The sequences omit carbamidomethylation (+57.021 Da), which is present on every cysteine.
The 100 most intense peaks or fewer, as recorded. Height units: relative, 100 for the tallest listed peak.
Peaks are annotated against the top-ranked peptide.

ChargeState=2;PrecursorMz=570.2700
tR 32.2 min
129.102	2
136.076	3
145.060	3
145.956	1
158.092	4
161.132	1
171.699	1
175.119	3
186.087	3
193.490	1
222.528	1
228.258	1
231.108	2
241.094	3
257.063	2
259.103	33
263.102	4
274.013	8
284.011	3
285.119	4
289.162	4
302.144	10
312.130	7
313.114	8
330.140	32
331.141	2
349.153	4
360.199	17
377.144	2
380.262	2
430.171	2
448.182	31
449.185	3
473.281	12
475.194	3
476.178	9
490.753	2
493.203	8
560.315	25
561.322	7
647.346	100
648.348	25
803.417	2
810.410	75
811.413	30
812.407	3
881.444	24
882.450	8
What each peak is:
647.346 y6
810.410 y7
259.103 b3
330.140 b4
811.413 y7 isotope
648.348 y6 isotope
560.315 y5
881.444 y8
360.199 y3
473.281 y4
302.144 a4
476.178 b5-NH3
493.203 b5
313.114 b4-NH3
882.450 y8 isotope
312.130 b4-H2O
561.322 y5 isotope
158.092 y1-NH3
289.162 y2
349.153 internal NAY
145.060 b2
136.076 Imm-Y
175.119 y1
475.194 b5-H2O
186.087 internal NA
241.094 b3-H2O
331.141 b4 isotope
231.108 a3
Likeliest peptide: SGNAYSSLANR
Match probability: 0.90
Alternatives: none found
Modified residues: none
Explained intensity: 86%
Bonds covered: 9 of 10
Protein match: Aryl hydrocarbon receptor nuclear translocator 2 (ARNT2, Q9HBZ2)
Position in protein: 625-635
Measured neutral mass: 1138.525 Da
Stretches of unproven order: S1-G2

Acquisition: The sample is from Homo sapiens. The peptide ions were fragmented by HCD.